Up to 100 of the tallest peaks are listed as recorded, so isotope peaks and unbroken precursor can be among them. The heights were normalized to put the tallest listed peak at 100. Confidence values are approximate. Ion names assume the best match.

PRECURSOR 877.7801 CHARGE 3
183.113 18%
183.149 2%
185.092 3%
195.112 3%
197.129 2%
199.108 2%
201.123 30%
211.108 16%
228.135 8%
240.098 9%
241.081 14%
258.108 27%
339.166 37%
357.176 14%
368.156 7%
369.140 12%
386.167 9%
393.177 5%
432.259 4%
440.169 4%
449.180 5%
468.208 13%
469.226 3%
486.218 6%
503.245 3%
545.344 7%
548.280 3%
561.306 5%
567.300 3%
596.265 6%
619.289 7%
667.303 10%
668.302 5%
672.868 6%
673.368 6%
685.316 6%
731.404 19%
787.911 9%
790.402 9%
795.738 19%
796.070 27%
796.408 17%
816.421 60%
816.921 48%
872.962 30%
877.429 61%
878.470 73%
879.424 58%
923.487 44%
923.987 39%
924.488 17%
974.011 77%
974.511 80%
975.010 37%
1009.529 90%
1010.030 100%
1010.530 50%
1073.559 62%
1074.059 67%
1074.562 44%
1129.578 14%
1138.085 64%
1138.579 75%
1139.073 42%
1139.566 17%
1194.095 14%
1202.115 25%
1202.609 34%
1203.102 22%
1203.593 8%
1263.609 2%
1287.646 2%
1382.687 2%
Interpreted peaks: y4 (432.259) | y5 +L (545.344) | y7 +GE (731.404) | y12^2 (672.868) | y14^2 +TE (787.911) | y15^2 +G (816.421) | y16^2 +L (872.962) | y17^2 +T (923.487) | y18^2 +T (974.011) | y19^2 +A (1009.529) | y20^2 +Q (1073.559) | y21^2 +E (1138.085) | y22^2 +Q (1202.115) | b3 +EVQ (357.176) | b4 +E (486.218) | b6 +QA (685.316) | y21-NH3^2 (1129.578) | b2-H2O (211.108) | b3-H2O (339.166) | b4-H2O (468.208) | b5-H2O (596.265) | b6-H2O (667.303) | a2 (201.123) | internal VQ (228.135) | internal QE-H2O (240.098) | internal QE (258.108) | internal QEQ-H2O (368.156) | internal QEQ (386.167) | b6-H2O iso1 (668.302) | y12^2 iso1 (673.368) | y15^2 iso1 (816.921) | y17^2 iso1 (923.987) | y17^2 iso2 (924.488) | y18^2 iso1 (974.511) | y18^2 iso2 (975.010) | y19^2 iso1 (1010.030) | y19^2 iso2 (1010.530) | y20^2 iso1 (1074.059) | y20^2 iso2 (1074.562) | y21^2 iso1 (1138.579) | y21^2 iso2 (1139.073) | y21^2 iso3 (1139.566) | y22^2 iso1 (1202.609) | y22^2 iso2 (1203.102) | y22^2 iso3 (1203.593)
Candidates, best first:
1. EVQEQATTLGTERNTLEGELASVR [very strong, 99%]
Mods: none
Chemical formula: C108H183N33O43
Error: +1.4 ppm
Share of listed intensity explained: 79%
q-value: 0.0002

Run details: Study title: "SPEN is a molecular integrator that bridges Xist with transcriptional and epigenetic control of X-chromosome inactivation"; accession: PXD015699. Derived from Mus musculus. Recorded for this sample: material: nuclear extract; extract: GFP-trap immunoprecipitate. Peptides were produced with trypsin as the protease. The mass spectrometer used was Q Exactive HF-X, with HCD as the fragmentation method.